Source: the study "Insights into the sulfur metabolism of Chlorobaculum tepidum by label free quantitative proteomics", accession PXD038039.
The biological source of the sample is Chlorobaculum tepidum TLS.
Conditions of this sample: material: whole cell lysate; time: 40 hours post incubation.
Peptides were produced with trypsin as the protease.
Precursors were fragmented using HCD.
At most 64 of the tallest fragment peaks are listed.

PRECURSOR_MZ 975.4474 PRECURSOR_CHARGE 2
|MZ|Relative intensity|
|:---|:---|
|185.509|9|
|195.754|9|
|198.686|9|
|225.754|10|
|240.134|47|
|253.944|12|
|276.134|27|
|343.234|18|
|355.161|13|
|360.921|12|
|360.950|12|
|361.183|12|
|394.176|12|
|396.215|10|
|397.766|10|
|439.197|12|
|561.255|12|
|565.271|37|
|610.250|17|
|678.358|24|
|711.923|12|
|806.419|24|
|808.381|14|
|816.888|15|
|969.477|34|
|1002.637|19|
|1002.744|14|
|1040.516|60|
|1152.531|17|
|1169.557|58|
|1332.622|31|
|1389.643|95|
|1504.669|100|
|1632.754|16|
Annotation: y13 at 1504.669, y12 at 1389.643, y9 at 1040.516, y10 at 1169.557, y5 at 565.271, y8 at 969.477, y11 at 1332.622, y7 at 806.419, y6 at 678.358, y10-NH3 at 1152.531, y14 at 1632.754, y14^2 at 816.888, y14-NH3^2 at 808.381, y3 at 361.183, b5 at 561.255
Candidate: STEKDGYEAYQLGFGER (0.99)
Modified residues: none | Elemental formula: C85H124N22O31 | Protein: Large ribosomal subunit protein uL3 (rplC, Q8KAH2) | Measured neutral mass: 1948.880 Da | Stretches of unproven order: S1-E3, G13-F14, G15-R17